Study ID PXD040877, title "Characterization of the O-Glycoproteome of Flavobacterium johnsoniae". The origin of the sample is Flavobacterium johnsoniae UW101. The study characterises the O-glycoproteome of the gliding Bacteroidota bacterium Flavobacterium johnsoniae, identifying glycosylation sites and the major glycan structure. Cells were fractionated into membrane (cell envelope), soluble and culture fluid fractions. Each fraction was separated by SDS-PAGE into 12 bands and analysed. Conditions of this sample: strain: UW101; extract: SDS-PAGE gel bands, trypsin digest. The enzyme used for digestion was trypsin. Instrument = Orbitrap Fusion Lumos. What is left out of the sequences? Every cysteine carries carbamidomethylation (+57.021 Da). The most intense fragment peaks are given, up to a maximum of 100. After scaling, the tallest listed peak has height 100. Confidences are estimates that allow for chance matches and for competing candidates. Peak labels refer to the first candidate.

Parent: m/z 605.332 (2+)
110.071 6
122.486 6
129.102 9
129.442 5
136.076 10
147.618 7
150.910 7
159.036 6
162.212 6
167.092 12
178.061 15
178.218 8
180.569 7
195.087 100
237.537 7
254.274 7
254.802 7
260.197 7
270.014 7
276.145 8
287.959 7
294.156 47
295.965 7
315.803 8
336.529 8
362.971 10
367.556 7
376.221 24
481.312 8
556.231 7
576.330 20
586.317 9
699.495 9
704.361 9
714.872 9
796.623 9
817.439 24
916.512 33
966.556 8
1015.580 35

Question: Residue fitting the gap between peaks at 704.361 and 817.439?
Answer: Peak-to-peak difference 113.078; matches leucine or isoleucine (L/I), residue mass 113.084.

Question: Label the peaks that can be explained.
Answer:
b2: 195.087
b3: 294.156
y9: 1015.580
y8: 916.512
y7: 817.439
y3: 376.221
a2: 167.092
y1-H2O: 129.102
y6: 704.361
b3-H2O: 276.145
imm. H: 110.071

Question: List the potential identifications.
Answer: GHVVLDNVTQK, high

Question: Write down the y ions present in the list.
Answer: y3, y6, y7, y8 and y9.